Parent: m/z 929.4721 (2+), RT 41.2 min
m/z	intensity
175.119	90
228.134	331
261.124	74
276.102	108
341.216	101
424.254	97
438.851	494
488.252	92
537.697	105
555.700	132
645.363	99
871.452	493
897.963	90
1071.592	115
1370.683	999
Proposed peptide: GAVLM[+15.9949]PSDSLPEGSVQVR
Probability: 90%
PTMs: oxidation on M5
Explained intensity: 73%
Cleavages seen: 7 of 17
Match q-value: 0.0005
Neutral mass: 1856.930 Da
Order not shown by the fragments: G1-V3, P6-D8, S9-L10, P11-E12, G13-V17
Fragment ions: y1 (175.119) | y6 (645.363) | y8 (871.452) | y10 (1071.592) | y13 (1370.683) | b3 (228.134) | b4 (341.216) | b5 (488.252) | b5-CH4SO (424.254) | int LM[+15.9949] (261.124)

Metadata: Species sampled: Xenopus laevis. The digestion used trypsin. Measurements were performed with Q Exactive Plus as the instrument.